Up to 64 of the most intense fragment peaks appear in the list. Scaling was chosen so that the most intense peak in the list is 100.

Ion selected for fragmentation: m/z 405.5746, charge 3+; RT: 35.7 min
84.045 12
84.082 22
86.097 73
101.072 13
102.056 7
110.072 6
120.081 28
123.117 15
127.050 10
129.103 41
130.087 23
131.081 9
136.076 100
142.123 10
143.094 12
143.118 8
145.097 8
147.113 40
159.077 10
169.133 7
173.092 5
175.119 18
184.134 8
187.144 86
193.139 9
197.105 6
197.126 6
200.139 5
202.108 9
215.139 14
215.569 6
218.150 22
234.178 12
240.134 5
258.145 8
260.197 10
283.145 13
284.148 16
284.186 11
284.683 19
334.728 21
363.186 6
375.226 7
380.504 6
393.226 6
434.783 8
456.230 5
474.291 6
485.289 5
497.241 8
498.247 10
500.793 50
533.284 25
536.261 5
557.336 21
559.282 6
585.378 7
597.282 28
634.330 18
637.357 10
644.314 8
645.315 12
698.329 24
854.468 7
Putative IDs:
1. TLGRPLTLSEK (prob. 0.90)
Elemental formula: C53H95N15O17; Precursor error: -0.9 ppm; Intensity explained: 39%; Bond coverage: 4 of 10; Source protein: Aconitate hydratase (ACO, D7FQN5); Taxon: Ectocarpus siliculosus; Observed mass: 1213.702 Da
Peak labels: 187.144 = a2, 86.097 = imm L/I, 500.793 = y9 2+, 129.103 = y1-H2O, 147.113 = y1, 130.087 = y1-NH3, 84.082 = imm K-NH3, 557.336 = y10 2+, 215.139 = b2, 84.045 = imm E-H2O, 258.145 = y2-H2O, 102.056 = imm E, 363.186 = y3, 197.126 = b2-H2O, 173.092 = y3-H2O 2+

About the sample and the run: This sample is of Ectocarpus siliculosus origin. Peptides were generated by digestion with trypsin. MS/MS on Q Exactive HF-X, fragmentation by HCD.